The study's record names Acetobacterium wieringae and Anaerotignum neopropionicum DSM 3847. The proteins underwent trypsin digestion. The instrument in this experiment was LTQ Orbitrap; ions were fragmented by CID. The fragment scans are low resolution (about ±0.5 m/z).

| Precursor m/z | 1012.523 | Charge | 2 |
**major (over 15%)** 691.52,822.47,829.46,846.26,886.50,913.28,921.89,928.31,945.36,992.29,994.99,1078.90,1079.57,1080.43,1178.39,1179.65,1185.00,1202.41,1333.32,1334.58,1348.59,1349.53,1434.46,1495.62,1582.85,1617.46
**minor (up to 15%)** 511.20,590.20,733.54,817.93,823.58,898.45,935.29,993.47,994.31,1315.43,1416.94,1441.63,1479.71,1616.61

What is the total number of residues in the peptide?
Peptide length = 19 residues.

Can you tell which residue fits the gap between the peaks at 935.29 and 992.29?
gap=57.00; residue=glycine (G); residue mass=57.02

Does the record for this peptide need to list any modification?
Negative.

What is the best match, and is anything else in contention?
1. VLNDSFGLVSGLMTTVHAY (very likely, 90%)

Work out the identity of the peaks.
y5 at 590.20 | y7 at 822.47 | y8 at 935.29 | y9 at 992.29 | y10 at 1079.57 | y11 at 1178.39 | y13 at 1348.59 | y14 at 1495.62 | y15 at 1582.85 | b8 at 846.26 | b9 at 945.36 | b12 at 1202.41 | b13 at 1333.32 | b14 at 1434.46 | b17 2+ at 886.50 | b18 2+ at 921.89 | b5-H2O at 511.20 | b8-NH3 at 829.46 | b9-NH3 at 928.31 | b13-H2O at 1315.43 | b16-H2O at 1616.61 | y7 13C at 823.58 | y9 13C at 993.47 | y10 13C at 1080.43 | y13 13C at 1349.53